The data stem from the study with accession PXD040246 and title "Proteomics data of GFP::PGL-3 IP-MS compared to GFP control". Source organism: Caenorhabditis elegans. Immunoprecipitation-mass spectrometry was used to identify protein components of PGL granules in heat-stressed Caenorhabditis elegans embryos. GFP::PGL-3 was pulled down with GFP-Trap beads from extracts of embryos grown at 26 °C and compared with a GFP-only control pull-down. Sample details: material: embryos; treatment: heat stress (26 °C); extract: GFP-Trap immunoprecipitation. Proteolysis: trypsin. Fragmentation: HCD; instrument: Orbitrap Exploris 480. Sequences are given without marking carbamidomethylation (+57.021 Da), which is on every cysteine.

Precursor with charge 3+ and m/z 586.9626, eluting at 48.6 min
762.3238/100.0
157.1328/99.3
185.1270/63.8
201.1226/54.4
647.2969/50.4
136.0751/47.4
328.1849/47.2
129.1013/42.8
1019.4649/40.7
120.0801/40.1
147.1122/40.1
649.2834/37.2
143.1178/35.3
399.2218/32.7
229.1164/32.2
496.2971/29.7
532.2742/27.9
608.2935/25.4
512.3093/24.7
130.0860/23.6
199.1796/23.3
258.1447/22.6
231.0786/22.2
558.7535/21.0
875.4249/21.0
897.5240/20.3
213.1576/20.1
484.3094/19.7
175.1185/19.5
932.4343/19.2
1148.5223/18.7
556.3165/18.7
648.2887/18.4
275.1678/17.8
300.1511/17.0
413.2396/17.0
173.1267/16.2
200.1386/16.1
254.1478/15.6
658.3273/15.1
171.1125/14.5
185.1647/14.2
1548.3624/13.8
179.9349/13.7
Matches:
- ALVDIVESGLDDEQQK, 99%
PTMs: none
Formula: C74H123N19O30
Error: -1.3 ppm
Backbone bonds with an ion: 12 of 15
Source protein: Splicing factor 3B subunit 1 domain-containing protein (sftb-1, G5EEQ8)
Protein positions: 703-718
Taxon: Caenorhabditis elegans
Precursor neutral mass: 1757.866 Da
Stretches of unproven order: A1-L2, V3-D4, E13-Q14
Identified fragments: y1+ = 147.1122; y2+ = 275.1678; y4+ = 532.2742; y5+ = 647.2969; y6+ = 762.3238; y7+ = 875.4249; y8+ = 932.4343; y9+ = 1019.4649; y10+ = 1148.5223; b2+ = 185.1270; b4+ = 399.2218; b5+ = 512.3093; y1-H2O+ = 129.1013; y1-NH3+ = 130.0860; y2-NH3+ = 258.1447; a2+ = 157.1328; a5+ = 484.3094; int(GL-CO) = 143.1178; int(GL) = 171.1125; int(LV-CO) = 185.1647; int(DI-CO) = 201.1226; int(LV) = 213.1576; int(DI) = 229.1164; int(LVD) = 328.1849